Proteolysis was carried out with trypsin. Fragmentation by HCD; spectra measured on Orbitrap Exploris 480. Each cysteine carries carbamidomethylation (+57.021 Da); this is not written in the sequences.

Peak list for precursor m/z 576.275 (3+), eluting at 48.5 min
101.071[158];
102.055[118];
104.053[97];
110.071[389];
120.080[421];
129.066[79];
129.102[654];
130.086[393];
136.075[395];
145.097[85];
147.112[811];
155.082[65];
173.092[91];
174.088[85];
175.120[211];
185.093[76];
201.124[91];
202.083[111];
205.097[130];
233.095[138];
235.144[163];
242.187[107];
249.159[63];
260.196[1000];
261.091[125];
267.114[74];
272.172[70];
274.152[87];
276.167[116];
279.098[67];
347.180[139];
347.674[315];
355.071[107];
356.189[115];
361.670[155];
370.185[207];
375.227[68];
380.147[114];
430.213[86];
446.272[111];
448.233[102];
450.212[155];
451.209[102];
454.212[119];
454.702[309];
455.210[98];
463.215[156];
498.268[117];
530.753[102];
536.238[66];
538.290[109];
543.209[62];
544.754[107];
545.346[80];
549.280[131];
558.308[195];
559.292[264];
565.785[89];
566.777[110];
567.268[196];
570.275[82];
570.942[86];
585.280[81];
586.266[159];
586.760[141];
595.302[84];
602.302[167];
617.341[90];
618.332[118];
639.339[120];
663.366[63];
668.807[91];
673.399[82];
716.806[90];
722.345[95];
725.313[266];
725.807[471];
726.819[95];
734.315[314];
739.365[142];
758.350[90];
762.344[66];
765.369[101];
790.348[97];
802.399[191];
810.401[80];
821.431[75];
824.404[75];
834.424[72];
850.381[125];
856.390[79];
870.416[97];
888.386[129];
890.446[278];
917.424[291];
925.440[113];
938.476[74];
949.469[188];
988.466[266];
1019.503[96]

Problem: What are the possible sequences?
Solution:
1. QYRPGHADYTYDLK - 99%

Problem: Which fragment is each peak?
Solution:
a1: 101.07
immonium H: 110.07
y1-H2O: 129.10
y1-NH3: 130.09
immonium Y: 136.08
y1: 147.11
int. PG: 155.08
y2-H2O: 242.19
y2: 260.20
int. DY: 279.10
b6-NH3 2+: 361.67
b6 2+: 370.19
y3: 375.23
int. DYT: 380.15
b3-H2O: 430.21
b3: 448.23
y7-H2O 2+: 450.21
b8-H2O 2+: 454.21
b8-NH3 2+: 454.70
b8 2+: 463.22
b9-NH3 2+: 536.24
y4: 538.29
int. DYTY: 543.21
b9 2+: 544.75
precursor-H2O 3+: 570.28
b5-NH3: 585.28
b10-H2O 2+: 586.27
b10-NH3 2+: 586.76
b5: 602.30
y5: 639.34
b6-NH3: 722.35
b12-H2O 2+: 725.31
b12-NH3 2+: 725.81
b12 2+: 734.32
b6: 739.37
y6: 802.40
b7: 810.40
y7: 917.42
b8: 925.44
y8: 988.47

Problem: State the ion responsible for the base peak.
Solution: The peak at m/z 260.196 comes from y2, that is, the last 2 residues (LK), charge 1+.

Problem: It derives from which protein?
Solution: Chorismate synthase (aroC, Q1MKK1, Rhizobium johnstonii), residues 107 to 120; it is shared, with other genes numbering 1.